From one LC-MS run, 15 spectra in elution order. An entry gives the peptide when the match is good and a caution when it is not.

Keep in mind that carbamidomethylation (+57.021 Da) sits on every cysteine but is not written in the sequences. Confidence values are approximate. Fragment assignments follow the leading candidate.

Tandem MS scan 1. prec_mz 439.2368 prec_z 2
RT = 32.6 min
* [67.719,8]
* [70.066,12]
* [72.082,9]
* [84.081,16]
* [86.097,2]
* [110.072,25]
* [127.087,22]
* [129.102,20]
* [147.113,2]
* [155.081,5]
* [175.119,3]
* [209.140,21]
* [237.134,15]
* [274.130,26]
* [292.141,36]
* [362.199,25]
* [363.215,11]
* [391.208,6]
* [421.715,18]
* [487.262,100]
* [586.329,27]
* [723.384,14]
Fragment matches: 175.119 = y1+ +R | 487.262 = y4+ +PNT | 586.329 = y5+ +V | 723.384 = y6+ +H | 362.199 = y6++ | 155.081 = b2+ +GP | 292.141 = b3+ +H | 391.208 = b4+ +V | 274.130 = b3-H2O+ | 127.087 = a2+ | 363.215 = a4+ | 209.140 = internal HV-CO | 237.134 = internal HV | 70.066 = immonium P | 72.082 = immonium V | 110.072 = immonium H
ID: GPHVPNTR (confidence 0.99)
PTMs: none | Organism: Pseudomonas putida

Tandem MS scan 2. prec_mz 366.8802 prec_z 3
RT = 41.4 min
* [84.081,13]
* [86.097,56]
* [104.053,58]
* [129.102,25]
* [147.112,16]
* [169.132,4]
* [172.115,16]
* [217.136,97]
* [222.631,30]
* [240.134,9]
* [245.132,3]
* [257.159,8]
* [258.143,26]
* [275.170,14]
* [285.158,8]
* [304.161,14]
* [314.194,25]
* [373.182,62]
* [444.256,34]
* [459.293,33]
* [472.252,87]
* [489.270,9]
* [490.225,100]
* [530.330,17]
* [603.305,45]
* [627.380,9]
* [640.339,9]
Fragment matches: 147.112 = y1+ +K | 275.170 = y2+ +Q | 459.293 = y4+ +AI | 530.330 = y5+ +A | 627.380 = y6+ +P | 314.194 = y6++ | 373.182 = b3+ +SRE | 472.252 = b4+ +V | 285.158 = b5++ +P | 640.339 = b6+ +A | 129.102 = y1-H2O+ | 258.143 = y2-NH3+ | 257.159 = y5-NH3++ | 444.256 = a4+ | 240.134 = internal PAA | 84.081 = immonium K-NH3 | 86.097 = immonium L/I
ID: SREVPAAIQK (confidence 0.99)
PTMs: none | Organism: Pseudomonas putida

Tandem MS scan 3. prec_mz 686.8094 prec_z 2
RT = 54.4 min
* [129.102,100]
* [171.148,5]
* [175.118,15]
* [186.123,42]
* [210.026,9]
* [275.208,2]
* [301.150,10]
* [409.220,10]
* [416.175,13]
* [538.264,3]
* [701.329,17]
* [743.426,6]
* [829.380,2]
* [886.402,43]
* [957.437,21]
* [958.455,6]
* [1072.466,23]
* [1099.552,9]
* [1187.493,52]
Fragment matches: 175.118 = y1+ +R | 409.220 = y3+ +AY | 538.264 = y4+ +E | 701.329 = y5+ +Y | 829.380 = y6+ +Q | 886.402 = y7+ +G | 957.437 = y8+ +A | 1072.466 = y9+ +D | 1187.493 = y10+ +D | 186.123 = b2+ +GK | 301.150 = b3+ +D | 416.175 = b4+ +D
ID: GKDDAGQYEAYR (confidence 0.99)
PTMs: none | Organism: Pseudomonas putida

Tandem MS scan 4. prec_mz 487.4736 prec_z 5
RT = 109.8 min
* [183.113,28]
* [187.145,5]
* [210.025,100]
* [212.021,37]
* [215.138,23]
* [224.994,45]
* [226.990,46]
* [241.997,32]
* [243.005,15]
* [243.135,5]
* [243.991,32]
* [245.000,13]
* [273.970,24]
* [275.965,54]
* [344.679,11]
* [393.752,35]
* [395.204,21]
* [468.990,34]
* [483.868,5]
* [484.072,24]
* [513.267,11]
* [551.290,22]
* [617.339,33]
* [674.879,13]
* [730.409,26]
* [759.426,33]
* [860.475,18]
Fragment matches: 395.204 = y3+ +GYR | 551.290 = y5+ +GV | 344.679 = y6++ +H | 513.267 = y9++ +HTV | 674.879 = y12++ +PLL | 617.339 = y16+++ | 730.409 = y13-NH3++ | 483.868 = parent-H2O^5 | 484.072 = parent-NH3^5
ID: QVIDKPFEKPLLHTVHGVGYR (confidence 0.90)
PTMs: none | Organism: Pseudomonas putida

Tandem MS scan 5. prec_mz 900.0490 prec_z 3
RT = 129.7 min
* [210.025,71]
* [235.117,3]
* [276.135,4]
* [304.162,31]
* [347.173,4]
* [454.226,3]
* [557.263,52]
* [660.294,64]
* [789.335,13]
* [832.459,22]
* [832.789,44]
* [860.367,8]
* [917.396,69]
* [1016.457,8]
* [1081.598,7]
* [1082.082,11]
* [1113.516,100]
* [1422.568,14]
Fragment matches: 304.162 = y2+ +ER | 660.294 = y6+ | 789.335 = y7+ +E | 860.367 = y8+ +A | 917.396 = y9+ +G | 1016.457 = y10+ +V | 1113.516 = y11+ +P | 557.263 = y11++ | 276.135 = b2+ +FQ | 347.173 = b3+ +A | 1422.568 = b12+ | 454.226 = internal PVGAE
ID: FQALSDEEDEEEYPVGAEPSGDER (confidence 0.90)
PTMs: none | Organism: Pseudomonas putida

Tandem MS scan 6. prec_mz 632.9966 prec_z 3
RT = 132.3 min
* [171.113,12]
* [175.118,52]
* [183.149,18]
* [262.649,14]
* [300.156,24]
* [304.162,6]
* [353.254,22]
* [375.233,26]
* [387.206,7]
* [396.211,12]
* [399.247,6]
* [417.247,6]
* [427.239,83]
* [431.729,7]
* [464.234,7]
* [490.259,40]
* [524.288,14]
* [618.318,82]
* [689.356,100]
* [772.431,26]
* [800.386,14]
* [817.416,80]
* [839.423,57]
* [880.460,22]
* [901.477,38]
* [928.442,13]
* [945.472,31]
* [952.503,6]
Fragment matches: 175.118 = y1+ +R | 375.233 = y3+ +SI | 490.259 = y4+ +D | 618.318 = y5+ +Q | 689.356 = y6+ +A | 817.416 = y7+ +Q | 945.472 = y8+ +Q | 171.113 = b2+ +LG | 839.423 = b9+ | 952.503 = b10+ +I | 800.386 = y7-NH3+ | 928.442 = y8-NH3+ | 464.234 = y8-H2O++ | 300.156 = internal GEI
ID: LGPIGSQGEIQQAQDSIR (confidence 0.99)
PTMs: none | Organism: Pseudomonas putida
Likely interfering peptide: RGGGVPPTSALEQQVLER, 3+, precursor 632.01. Ions: 304.162 = y2+ | 417.247 = y3+ | 427.239 = b5+ | 524.288 = b6+ | 772.431 = y6+ | 880.460 = b10+ | 901.477 = y7+

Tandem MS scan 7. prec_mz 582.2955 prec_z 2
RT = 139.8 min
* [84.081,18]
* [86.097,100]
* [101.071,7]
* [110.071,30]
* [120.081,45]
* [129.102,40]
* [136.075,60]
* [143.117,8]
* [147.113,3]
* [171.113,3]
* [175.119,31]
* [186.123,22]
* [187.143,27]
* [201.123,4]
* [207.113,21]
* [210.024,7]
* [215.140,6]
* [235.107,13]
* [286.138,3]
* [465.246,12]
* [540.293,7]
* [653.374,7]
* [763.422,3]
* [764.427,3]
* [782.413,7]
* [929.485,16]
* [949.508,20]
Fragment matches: 175.119 = y1+ +R | 540.293 = y4+ +HLD | 653.374 = y5+ +L | 782.413 = y6+ +E | 929.485 = y7+ +F | 465.246 = y7++ | 235.107 = b2+ +YA | 207.113 = a2+ | 86.097 = immonium L/I | 110.071 = immonium H | 120.081 = immonium F | 136.075 = immonium Y
ID: YAFELHLDR (confidence 0.99)
PTMs: none | Organism: Pseudomonas putida

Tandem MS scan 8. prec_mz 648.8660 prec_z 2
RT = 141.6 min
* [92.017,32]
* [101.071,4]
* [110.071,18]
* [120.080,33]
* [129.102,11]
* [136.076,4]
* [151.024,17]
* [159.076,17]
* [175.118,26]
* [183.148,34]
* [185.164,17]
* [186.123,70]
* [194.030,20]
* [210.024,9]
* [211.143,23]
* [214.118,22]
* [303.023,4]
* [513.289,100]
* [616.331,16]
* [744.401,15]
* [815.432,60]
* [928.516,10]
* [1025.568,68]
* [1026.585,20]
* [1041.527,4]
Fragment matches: 175.118 = y1+ +R | 744.401 = y6+ | 815.432 = y7+ +A | 928.516 = y8+ +L | 1025.568 = y9+ +P | 513.289 = y9++ | 159.076 = b2+ +TG | 183.148 = internal LP-CO | 211.143 = internal LP | 101.071 = immonium Q
ID: TGLPLAQLQEAR (confidence 0.99)
PTMs: none | Organism: Pseudomonas putida

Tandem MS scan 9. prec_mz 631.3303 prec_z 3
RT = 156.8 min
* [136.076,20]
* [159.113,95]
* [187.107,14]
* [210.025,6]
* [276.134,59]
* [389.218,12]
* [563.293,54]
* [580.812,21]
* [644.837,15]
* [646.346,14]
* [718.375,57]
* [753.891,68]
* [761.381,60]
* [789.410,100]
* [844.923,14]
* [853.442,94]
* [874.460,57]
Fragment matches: 580.812 = y10++ | 644.837 = y11++ +Q | 718.375 = y12++ +F | 753.891 = y13++ +A | 789.410 = y14++ +A | 853.442 = y15++ +Q | 187.107 = b2+ +SV | 844.923 = y15-NH3++ | 159.113 = a2+ | 276.134 = internal FQ
ID: SVQAAFQSAVTRWPTSR (confidence 0.90)
PTMs: none | Organism: Pseudomonas putida

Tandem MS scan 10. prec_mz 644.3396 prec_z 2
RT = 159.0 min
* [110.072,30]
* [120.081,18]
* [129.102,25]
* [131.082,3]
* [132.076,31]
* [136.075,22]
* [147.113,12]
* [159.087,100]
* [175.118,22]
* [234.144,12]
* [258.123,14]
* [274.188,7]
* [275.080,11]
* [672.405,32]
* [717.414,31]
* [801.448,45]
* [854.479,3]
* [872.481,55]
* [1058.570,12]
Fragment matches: 175.118 = y1+ +R | 274.188 = y2+ +V | 672.405 = y6+ | 801.448 = y7+ +E | 872.481 = y8+ +A | 1058.570 = y9+ +W | 854.479 = y8-H2O+ | 131.082 = a2+
ID: SAAWAEGLVEVR (confidence 0.99)
PTMs: none | Organism: Pseudomonas putida

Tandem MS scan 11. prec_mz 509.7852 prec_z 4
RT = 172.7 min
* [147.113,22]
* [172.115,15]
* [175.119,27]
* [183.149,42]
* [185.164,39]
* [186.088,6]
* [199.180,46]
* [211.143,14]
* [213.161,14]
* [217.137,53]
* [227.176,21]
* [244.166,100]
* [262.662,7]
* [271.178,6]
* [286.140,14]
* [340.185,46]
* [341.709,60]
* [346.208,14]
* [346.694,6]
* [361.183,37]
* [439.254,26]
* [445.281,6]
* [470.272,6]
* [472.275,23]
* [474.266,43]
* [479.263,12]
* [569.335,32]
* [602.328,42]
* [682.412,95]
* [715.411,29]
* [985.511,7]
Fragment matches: 147.113 = y1+ +K | 244.166 = y2+ +P | 472.275 = y4+ +EV | 682.412 = y6+ +PI | 341.709 = y6++ | 470.272 = b4+ | 569.335 = b5+ +V | 985.511 = b9+ | 211.143 = b2-NH3+ | 286.140 = internal DGL | 340.185 = internal PIE | 439.254 = internal PIEV
ID: VKNQVMDGLLAANPIEVPK (confidence 0.90)
PTMs: none | Organism: Pseudomonas putida
Likely interfering peptide: LIVENLQLQIGER, 3+, precursor 508.96. Ions: 175.119 = y1+ | 227.176 = b2+ | 361.183 = y3+ | 474.266 = y4+ | 602.328 = y5+ | 715.411 = y6+

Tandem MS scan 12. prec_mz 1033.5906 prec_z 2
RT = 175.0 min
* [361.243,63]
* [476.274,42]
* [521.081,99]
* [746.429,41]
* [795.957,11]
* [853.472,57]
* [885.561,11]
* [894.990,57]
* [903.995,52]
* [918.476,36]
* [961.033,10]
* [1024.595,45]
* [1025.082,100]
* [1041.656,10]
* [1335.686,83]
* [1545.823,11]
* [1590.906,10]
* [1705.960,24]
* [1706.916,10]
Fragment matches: 361.243 = y3+ +TLK | 476.274 = y4+ +D | 885.561 = b7+ | 1041.656 = b9+ +GV | 746.429 = b13++ | 1590.906 = b14+ +V | 795.957 = b14++ | 1705.960 = b15+ +D | 853.472 = b15++ | 903.995 = b16++ +T | 894.990 = b16-H2O++ | 1024.595 = parent-H2O++ | 1025.082 = parent-NH3++
ID: IRFLLLEGVHQNAVDTLK (confidence 0.90)
PTMs: none | Organism: Pseudomonas putida

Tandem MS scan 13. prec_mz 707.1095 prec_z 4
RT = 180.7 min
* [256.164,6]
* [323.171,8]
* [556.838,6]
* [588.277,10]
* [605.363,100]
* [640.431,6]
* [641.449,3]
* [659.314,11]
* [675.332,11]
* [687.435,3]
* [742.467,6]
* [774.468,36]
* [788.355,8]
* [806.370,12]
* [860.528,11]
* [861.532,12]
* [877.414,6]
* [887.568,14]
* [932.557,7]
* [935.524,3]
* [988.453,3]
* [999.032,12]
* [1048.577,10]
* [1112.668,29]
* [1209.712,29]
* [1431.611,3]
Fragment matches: 687.435 = y6+ | 774.468 = y7+ +S | 887.568 = y8+ +I | 1112.668 = y10+ +PQ | 556.838 = y10++ | 1209.712 = y11+ +P | 605.363 = y11++ | 935.524 = y18++ | 323.171 = internal PPQ
ID: ANNGDAWVQASGKDMAPPQISAEVLKK (confidence 0.55)

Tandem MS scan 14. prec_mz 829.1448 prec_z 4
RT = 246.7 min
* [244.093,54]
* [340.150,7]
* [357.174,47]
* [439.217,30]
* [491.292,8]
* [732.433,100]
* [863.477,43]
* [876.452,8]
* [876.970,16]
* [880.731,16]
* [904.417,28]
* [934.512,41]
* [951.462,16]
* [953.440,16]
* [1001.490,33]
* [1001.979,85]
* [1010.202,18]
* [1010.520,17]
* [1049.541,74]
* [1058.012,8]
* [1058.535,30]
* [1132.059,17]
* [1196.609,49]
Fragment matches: 491.292 = y4+ | 732.433 = y7+ +GAL | 863.477 = y8+ +M | 934.512 = y9+ +A | 1049.541 = y10+ +D | 1196.609 = y11+ +F | 880.731 = y24+++ | 904.417 = y25+++ +A | 953.440 = y26+++ +F | 244.093 = b2+ +QD | 357.174 = b3+ +I | 340.150 = b3-NH3+ | 439.217 = b4-NH3+
ID: QDIVFAGGGEEEHWSQSFLFDAMGALSTKR (confidence 0.90)
PTMs: none | Organism: Pseudomonas putida

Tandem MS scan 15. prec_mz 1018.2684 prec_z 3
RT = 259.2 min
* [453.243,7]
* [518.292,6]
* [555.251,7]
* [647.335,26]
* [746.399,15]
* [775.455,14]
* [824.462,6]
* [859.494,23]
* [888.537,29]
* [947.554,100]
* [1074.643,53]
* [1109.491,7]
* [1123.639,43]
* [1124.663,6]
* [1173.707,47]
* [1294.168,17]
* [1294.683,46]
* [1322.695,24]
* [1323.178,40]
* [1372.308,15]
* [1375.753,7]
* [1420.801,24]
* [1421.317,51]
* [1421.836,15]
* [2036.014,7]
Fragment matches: 775.455 = y7+ | 888.537 = y8+ +I | 1074.643 = y10+ +SV | 1173.707 = y11+ +V | 859.494 = y16++ | 1372.308 = y26++ | 1420.801 = y27++ +P | 947.554 = y27+++ | 1123.639 = b11+
ID: VLPPLAGQFISLVKDTSLVSVIAITELTK (confidence 0.90)
PTMs: none | Organism: Pseudomonas putida

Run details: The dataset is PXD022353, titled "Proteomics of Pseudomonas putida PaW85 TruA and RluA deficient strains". Sample: Pseudomonas putida KT2440. Conditions of this sample: strain: PaW85 (KT2440 isogenic); material: whole cells; genotype: rluA deletion; medium: M9 glucose + casamino acids; time: mid-log phase. Digested with trypsin. Instrument = LTQ Orbitrap XL.